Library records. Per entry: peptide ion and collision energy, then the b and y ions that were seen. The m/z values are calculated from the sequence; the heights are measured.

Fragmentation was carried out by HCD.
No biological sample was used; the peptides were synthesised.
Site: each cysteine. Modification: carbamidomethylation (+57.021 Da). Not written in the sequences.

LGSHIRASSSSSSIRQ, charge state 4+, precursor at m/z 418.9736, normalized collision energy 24
147.076 21 y1
171.113 4 b2
208.634 5 y3^2+
252.150 14 y4^2+
295.666 10 y5^2+
303.178 51 y2
303.835 2 b9^3+
332.846 2 b10^3+
368.217 2 b7^2+
395.204 4 b4
411.733 7 b8^2+
416.262 67 y3
455.249 23 b9^2+
498.765 58 b10^2+
503.294 100 y4
508.288 3 b5
509.606 9 b15^3+
520.601 7 y15^3+
542.281 46 b11^2+
585.797 15 b12^2+
590.326 37 y5
629.313 9 b13^2+
677.358 3 y6
909.490 2 b9
996.522 1 b10

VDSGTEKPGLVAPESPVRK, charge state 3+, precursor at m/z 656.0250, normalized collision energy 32
147.113 2 y1
215.103 30 b2
250.171 1 y4^2+
293.687 2 y5^2+
302.135 4 b3
303.214 1 y2
406.735 80 y7^2+
442.253 18 y8^2+
460.204 1 b5
492.753 2 b10^2+
499.335 14 y4
542.288 2 b11^2+
577.806 1 b12^2+
586.367 33 y5
589.246 4 b6
625.367 6 y12^2+
689.414 6 y13^2+
715.410 17 y6
753.936 3 y14^2+
804.459 4 y15^2+
812.462 100 y7
832.970 7 y16^2+
871.416 2 b9
876.486 31 y17^2+
883.500 24 y8
934.000 22 y18^2+
982.568 5 y9
984.500 18 b10
1083.568 8 b11
1152.674 1 y11
1154.605 10 b12
1249.726 18 y12

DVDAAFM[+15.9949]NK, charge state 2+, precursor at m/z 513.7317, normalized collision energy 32
147.113 35 y1
215.103 66 b2
261.156 21 y2
330.130 42 b3
401.167 10 b4
408.191 25 y3
555.260 43 y4
619.272 3 b6
626.297 48 y5
697.334 31 y6
812.361 100 y7

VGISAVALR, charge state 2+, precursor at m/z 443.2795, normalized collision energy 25
157.097 8 b2
175.119 2 y1
270.181 9 b3
288.203 2 y2
308.692 1 y6^2+
357.213 4 b4
359.240 11 y3
365.235 10 y7^2+
428.250 4 b5
458.309 20 y4
529.346 28 y5
598.356 3 b7
616.378 100 y6
729.462 12 y7
786.483 38 y8

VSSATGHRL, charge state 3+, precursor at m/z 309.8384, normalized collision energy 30
187.108 5 b2
213.135 12 y3^2+
241.645 15 y4^2+
288.203 13 y2
292.169 35 y5^2+
327.688 12 y6^2+
371.204 10 y7^2+
414.720 4 y8^2+
425.262 21 y3
482.283 84 y4
583.331 100 y5
654.368 55 y6
741.400 9 y7